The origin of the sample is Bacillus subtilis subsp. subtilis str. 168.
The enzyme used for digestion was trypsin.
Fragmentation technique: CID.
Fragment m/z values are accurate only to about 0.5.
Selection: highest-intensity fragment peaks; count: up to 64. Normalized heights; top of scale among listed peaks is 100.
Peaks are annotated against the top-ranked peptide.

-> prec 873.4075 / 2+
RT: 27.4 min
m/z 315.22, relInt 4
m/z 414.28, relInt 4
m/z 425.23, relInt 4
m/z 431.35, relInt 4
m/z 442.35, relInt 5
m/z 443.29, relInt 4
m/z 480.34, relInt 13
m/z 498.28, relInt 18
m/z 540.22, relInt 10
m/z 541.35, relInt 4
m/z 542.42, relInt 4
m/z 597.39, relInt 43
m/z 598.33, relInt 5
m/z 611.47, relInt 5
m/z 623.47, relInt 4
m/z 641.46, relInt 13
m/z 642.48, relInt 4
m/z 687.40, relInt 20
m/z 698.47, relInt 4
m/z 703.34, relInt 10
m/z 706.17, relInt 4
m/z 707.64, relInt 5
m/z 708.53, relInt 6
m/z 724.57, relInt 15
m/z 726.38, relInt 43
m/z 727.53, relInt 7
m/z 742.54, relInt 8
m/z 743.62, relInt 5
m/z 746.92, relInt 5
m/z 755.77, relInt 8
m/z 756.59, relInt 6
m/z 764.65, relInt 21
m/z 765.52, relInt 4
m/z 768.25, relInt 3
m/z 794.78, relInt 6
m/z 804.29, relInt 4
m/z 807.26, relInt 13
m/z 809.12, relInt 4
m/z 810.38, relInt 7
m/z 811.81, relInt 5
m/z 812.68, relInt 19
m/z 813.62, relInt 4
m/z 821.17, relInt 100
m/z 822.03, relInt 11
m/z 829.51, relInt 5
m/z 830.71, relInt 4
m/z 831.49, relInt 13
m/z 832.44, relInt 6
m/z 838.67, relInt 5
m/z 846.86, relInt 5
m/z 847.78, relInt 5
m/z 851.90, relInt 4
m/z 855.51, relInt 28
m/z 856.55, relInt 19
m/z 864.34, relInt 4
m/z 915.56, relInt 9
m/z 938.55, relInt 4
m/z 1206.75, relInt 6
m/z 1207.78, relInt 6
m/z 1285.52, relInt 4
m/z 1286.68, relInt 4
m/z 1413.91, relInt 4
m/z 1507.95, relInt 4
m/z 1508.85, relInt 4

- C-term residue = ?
  Serine, symbol S.

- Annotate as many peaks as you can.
  915.56 -> y8; 1206.75 -> y10 +YK; 425.23 -> b4; 540.22 -> b5 +D; 703.34 -> b6 +Y; 831.49 -> b7 +K; 764.65 -> b13(2+); 821.17 -> b14(2+) +I; 315.22 -> y3-H2O; 541.35 -> b5+i; 832.44 -> b7+i; 1207.78 -> y10+i

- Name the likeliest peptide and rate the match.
  THADDYKPEDLQNIS [99%]

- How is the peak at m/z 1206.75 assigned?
  m/z 1206.75 is due to y10, that is, the last 10 residues (YKPEDLQNIS), charge 1+.